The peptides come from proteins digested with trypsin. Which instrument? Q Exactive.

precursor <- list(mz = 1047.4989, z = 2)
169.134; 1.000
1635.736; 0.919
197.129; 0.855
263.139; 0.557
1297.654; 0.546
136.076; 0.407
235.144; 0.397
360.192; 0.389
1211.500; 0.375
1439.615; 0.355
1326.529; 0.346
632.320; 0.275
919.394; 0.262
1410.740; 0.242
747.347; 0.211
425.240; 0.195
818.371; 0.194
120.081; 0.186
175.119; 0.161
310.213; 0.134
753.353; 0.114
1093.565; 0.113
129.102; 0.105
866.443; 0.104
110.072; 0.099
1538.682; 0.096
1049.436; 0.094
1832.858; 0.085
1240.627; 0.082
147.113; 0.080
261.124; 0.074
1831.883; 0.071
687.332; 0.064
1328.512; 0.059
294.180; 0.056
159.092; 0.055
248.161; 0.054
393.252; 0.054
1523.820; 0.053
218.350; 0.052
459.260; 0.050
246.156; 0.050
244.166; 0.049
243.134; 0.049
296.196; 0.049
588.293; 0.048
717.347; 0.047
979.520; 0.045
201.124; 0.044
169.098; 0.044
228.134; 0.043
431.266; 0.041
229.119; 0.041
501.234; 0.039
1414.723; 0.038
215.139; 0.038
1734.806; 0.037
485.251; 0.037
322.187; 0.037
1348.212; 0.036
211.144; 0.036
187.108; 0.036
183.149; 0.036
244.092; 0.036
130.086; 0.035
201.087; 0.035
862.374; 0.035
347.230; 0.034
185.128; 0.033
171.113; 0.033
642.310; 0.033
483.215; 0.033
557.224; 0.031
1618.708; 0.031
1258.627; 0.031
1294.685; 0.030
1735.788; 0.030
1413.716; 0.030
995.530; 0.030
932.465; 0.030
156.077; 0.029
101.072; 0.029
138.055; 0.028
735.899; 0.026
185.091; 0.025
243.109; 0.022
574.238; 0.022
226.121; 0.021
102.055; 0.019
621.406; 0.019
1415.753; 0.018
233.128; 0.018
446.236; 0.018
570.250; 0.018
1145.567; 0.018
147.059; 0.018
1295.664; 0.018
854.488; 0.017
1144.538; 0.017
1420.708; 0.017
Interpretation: VYPVPVIDYEGDDFYFR (high, 99%)
Chemical formula: C101H136N20O29 | Explained intensity: 69% | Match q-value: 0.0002 | Observed mass: 2092.983 Da | Residues whose order the peaks leave open: V1-Y2, Y9-E10
Peak labels: 175.119 (y1), 322.187 (y2), 485.251 (y3), 632.320 (y4), 747.347 (y5), 862.374 (y6), 919.394 (y7), 1211.500 (y9), 1326.529 (y10), 1439.615 (y11), 1538.682 (y12), 1635.736 (y13), 818.371 (y13++), 1734.806 (y14), 263.139 (b2), 360.192 (b3), 459.260 (b4), 1618.708 (y13-NH3), 235.144 (a2), 431.266 (a4), 169.134 (internal PV-CO), 197.129 (internal PV), 201.124 (internal ID-CO), 229.119 (internal ID), 233.128 (internal YP-CO), 261.124 (internal YP), 294.180 (internal PVP), 296.196 (internal VPV), 310.213 (internal PVI), 393.252 (internal PVPV), 425.240 (internal PVID), 717.347 (internal PVIDYE), 102.055 (imm(E)), 120.081 (imm(F)), 136.076 (imm(Y))